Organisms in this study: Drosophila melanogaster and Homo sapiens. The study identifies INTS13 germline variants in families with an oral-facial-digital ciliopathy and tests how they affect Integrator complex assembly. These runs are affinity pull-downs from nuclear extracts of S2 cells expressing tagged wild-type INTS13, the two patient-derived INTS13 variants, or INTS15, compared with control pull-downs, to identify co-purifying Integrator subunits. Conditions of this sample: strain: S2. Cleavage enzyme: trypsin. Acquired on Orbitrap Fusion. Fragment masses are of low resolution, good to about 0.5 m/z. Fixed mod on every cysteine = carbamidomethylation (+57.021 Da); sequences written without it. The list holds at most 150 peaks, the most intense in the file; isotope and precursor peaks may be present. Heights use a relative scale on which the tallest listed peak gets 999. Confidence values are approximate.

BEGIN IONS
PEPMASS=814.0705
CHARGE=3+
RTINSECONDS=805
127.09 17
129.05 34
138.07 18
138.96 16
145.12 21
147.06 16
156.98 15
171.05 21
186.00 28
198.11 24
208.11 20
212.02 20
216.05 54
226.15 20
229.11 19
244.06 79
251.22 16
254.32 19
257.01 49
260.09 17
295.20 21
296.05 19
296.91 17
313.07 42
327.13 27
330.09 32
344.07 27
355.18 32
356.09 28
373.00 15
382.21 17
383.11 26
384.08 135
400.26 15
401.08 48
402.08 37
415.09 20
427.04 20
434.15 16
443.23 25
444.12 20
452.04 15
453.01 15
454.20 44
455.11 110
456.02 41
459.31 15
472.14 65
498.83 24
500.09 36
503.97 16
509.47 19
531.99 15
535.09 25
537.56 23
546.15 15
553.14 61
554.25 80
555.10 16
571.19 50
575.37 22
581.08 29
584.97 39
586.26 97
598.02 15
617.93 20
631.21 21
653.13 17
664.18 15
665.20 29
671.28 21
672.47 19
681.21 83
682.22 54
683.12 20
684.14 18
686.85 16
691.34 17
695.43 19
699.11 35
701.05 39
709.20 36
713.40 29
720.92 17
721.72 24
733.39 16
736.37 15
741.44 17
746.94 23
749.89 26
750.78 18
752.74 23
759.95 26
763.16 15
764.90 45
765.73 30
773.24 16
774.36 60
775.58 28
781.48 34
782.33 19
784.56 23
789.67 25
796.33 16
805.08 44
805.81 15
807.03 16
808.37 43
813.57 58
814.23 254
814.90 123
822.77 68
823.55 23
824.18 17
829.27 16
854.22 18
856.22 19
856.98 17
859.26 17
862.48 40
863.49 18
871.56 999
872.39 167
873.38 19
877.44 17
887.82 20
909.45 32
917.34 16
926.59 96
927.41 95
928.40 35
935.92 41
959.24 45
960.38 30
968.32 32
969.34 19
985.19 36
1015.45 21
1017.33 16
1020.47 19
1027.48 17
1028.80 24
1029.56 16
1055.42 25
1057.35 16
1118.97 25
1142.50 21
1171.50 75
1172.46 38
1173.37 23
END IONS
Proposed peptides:
  QSNAAVQPPSSTTPNSVSGKEEPK (99%)
PTMs: none; Chemical formula: C101H166N30O40; Theoretical neutral mass: 2439.1878 Da; Mass error: +0.8 ppm; Bonds covered: 8 of 23; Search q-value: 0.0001; Source protein: Polyhomeotic-proximal chromatin protein (ph-p, P39769); Residues: 1204-1227; Measured neutral mass: 2439.190 Da; Residues the ladder does not order: Q1-S2, P8-T13, P14-E22, P23-K24
Annotated peaks:
y17 2+: 871.56
b4-NH3: 384.08
b5-NH3: 455.11
y11 2+: 586.26
y18-H2O 2+: 926.59
b7-H2O: 681.21
y2: 244.06
y11: 1171.50
b5: 472.14
b2: 216.05
b6: 571.19
b4: 401.08
b3-NH3: 313.07
b5-NH3 M+1: 456.02
y11 M+1: 1172.46
y1-H2O: 129.05
b3: 330.09
b4-H2O: 383.11